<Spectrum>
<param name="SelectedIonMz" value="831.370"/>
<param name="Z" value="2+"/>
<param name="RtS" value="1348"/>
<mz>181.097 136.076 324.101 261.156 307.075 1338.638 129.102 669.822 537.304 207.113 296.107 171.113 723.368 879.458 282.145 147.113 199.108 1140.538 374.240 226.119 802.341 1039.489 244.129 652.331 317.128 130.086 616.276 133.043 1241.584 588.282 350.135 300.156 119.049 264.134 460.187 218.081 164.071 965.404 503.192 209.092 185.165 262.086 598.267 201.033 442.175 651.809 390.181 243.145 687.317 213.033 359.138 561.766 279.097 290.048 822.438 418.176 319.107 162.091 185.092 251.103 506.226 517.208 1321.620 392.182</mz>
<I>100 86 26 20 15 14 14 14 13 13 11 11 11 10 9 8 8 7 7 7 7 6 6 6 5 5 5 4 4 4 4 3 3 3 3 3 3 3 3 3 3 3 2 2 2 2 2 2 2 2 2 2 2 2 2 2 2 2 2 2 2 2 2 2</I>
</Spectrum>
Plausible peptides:
1. YC[Carbamidomethyl]PTTC[Carbamidomethyl]GVADYLNK (0.99)
Mods: carbamidomethylation on C2 and carbamidomethylation on C6; Chemical formula: C71H108N18O24S2; Theoretical neutral mass: 1660.7225 Da; Matched intensity: 83%
Peaks accounted for:
129.10 → y1-H2O
130.09 → y1-NH3
133.04 → imm. C(cam)
136.08 → imm. Y
147.11 → y1
171.11 → internal VA
181.10 → internal PT-H2O
199.11 → internal PT
243.15 → y2-H2O
244.13 → y2-NH3
251.10 → internal DY-CO
261.16 → y2
262.09 → internal TC[Carbamidomethyl]
279.10 → internal DY
282.15 → internal PTT-H2O
296.11 → a2
300.16 → internal PTT
317.13 → internal C[Carbamidomethyl]GV
319.11 → internal TC[Carbamidomethyl]G
324.10 → b2
350.14 → internal ADY
359.14 → internal C[Carbamidomethyl]PT
374.24 → y3
392.18 → internal DYL
418.18 → internal TC[Carbamidomethyl]GV
460.19 → internal C[Carbamidomethyl]PTT
506.23 → internal DYLN
517.21 → internal PTTC[Carbamidomethyl]G
537.30 → y4
561.77 → y10-H2O²⁺
616.28 → internal PTTC[Carbamidomethyl]GV
652.33 → y5
669.82 → y12²⁺
723.37 → y6
822.44 → y7
879.46 → y8
1039.49 → y9
1140.54 → y10
1241.58 → y11
1321.62 → y12-NH3
1338.64 → y12

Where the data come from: Proteolysis: trypsin. Run on Q Exactive, fragmented with HCD.